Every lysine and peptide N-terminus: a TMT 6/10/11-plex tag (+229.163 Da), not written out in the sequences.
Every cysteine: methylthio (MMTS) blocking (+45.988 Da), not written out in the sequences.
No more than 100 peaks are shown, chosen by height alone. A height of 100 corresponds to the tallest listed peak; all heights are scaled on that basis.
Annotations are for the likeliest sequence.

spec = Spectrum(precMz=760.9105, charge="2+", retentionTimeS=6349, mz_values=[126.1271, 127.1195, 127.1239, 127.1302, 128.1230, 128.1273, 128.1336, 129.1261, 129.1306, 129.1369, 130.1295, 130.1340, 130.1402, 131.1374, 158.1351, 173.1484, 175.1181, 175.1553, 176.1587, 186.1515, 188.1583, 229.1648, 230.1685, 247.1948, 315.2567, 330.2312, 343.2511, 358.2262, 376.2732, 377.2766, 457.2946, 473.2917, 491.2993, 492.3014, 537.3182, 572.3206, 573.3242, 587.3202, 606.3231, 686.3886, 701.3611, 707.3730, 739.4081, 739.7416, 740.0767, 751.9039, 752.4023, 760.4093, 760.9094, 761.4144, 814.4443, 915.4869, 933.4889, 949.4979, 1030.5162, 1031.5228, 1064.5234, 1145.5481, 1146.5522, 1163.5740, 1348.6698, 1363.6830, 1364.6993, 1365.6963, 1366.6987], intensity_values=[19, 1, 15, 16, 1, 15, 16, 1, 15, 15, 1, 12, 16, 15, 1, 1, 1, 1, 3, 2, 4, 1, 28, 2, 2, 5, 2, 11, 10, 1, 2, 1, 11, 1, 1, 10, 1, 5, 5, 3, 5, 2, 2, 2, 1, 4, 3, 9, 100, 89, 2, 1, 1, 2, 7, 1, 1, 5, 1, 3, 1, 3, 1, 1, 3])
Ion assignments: 760.9094 is precursor^2, 761.4144 is precursor^2 13C, 230.1685 is tag ion, 126.1271 is reporter ion, 127.1302 is reporter ion, 130.1402 is reporter ion, 128.1336 is reporter ion, 128.1273 is reporter ion, 129.1306 is reporter ion, 129.1369 is reporter ion, 131.1374 is reporter ion, 127.1239 is reporter ion, 130.1340 is reporter ion, 491.2993 is y2, 572.3206 is b3, 376.2732 is y1, 1030.5162 is b7, 701.3611 is b4, 1145.5481 is b8, 751.9039 is precursor-18^2, 752.4023 is precursor-18^2 13C, 457.2946 is b2, 949.4979 is y6, 1146.5522 is b8 13C, 1064.5234 is y7, 1031.5228 is b7 13C, 377.2766 is y1 13C, 573.3242 is b3 13C, 492.3014 is y2 13C, 473.2917 is y2-18, 130.1295 is reporter ion, 128.1230 is reporter ion, 129.1261 is reporter ion, 127.1195 is reporter ion
Call: NLDEETVDK
Conf.: very likely
Mods: only the fixed ones; Molecular formula: C59[13C]8H111N13[15N]2O24; Matched intensity: 84%; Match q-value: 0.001; Protein's organism: Rattus norvegicus

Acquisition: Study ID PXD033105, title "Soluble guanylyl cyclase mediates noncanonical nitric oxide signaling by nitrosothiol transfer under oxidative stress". Species listed for the study: Mus musculus and Rattus norvegicus. Proteolysis was carried out with trypsin. Measured on Q Exactive HF.